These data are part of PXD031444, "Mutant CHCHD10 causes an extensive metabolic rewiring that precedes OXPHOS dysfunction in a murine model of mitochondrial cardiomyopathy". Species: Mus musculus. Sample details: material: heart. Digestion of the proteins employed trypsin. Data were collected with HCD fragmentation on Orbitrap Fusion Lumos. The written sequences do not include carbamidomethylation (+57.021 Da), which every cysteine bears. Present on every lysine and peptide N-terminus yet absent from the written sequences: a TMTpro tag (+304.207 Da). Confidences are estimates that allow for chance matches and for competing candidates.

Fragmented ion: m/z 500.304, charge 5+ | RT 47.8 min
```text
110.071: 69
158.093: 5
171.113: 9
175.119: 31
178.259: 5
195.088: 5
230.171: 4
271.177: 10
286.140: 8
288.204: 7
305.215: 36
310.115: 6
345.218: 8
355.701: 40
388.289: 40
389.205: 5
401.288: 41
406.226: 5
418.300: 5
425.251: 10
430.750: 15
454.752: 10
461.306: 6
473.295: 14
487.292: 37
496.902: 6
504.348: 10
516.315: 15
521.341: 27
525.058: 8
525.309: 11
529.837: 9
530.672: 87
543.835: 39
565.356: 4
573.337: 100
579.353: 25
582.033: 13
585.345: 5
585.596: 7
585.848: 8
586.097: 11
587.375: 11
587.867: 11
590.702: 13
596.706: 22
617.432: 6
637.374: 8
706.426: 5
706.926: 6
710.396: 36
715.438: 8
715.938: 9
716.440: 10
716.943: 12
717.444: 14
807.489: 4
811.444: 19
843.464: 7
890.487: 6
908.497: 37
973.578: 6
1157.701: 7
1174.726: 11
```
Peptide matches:
1) LRDNGLLAKPTHGDIIR	confident
Monoisotopic mass: 2496.4786 Da
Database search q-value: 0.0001
From protein: Ornithine aminotransferase, mitochondrial (Oat, P29758)
Location: 397-413
Precursor neutral mass: 2496.484 Da
Peak identities:
175.119  y1
288.204  y2
401.288  y3
516.315  y4
573.337  y5
710.396  y6
355.701  y6 2+
811.444  y7
406.226  y7 2+
908.497  y8
454.752  y8 2+
706.426  y10 2+
418.300  b1
345.218  b3 2+
430.750  b5 2+
973.578  b6
487.292  b6 2+
543.835  b7 2+
1157.701  b8
579.353  b8 2+
530.672  b9 3+
596.706  b11 3+
158.093  y1-NH3
271.177  y2-NH3
890.487  y8-H2O
843.464  b5-NH3
496.902  prec-NH3 5+
171.113  GL internal
195.088  HG internal
286.140  GDI internal
310.115  HGD internal
504.348  AK internal
617.432  LAK internal
110.071  imm(H)
305.215  intact tag
706.926  y10 2+ M+1